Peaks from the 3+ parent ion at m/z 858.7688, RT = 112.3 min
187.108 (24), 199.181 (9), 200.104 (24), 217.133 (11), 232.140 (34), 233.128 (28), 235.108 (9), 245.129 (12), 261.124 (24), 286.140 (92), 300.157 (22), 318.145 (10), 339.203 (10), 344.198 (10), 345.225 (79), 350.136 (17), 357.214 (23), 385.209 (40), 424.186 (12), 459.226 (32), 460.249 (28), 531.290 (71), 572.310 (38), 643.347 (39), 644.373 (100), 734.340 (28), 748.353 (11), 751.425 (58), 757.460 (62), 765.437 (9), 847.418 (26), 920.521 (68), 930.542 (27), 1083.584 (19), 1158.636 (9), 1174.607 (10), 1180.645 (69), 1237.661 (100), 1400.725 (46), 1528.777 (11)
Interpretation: AVDVYGEIAQQYGPYYLIADIGR
Reliability: 99%
Chemical formula: C119H176N28O36
Monoisotopic mass: 2573.2802 Da
Backbone bonds with an ion: 16 of 22
Species: Myxococcus xanthus
Residues the ladder does not order: A1-D3, Y5-E7, A9-Q10, G22-R23
Interpreted peaks:
187.108 24 ?
199.181 9 ?
200.104 24 int AQ
217.133 11 ?
232.140 34 y2
233.128 28 int PY-28
235.108 9 ?
245.129 12 ?
261.124 24 int PY
286.140 92 b3
300.157 22 int GEI
318.145 10 int YGP
339.203 10 ?
344.198 10 ?
345.225 79 y3
350.136 17 int YGE
357.214 23 a4
385.209 40 b4
424.186 12 int PYY
459.226 32 ?
460.249 28 y4
531.290 71 y5
572.310 38 ?
643.347 39 ?
644.373 100 y6
734.340 28 b7
748.353 11 ?
751.425 58 ?
757.460 62 y7
765.437 9 ?
847.418 26 b8
920.521 68 y8
930.542 27 ?
1083.584 19 y9
1158.636 9 ?
1174.607 10 ?
1180.645 69 y10
1237.661 100 y11
1400.725 46 y12
1528.777 11 y13

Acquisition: The sample was obtained from Myxococcus xanthus DK 1622. Experimental condition: strain: DK1622 derivative. Peptides were generated by digestion with trypsin. MS instrument: Q Exactive.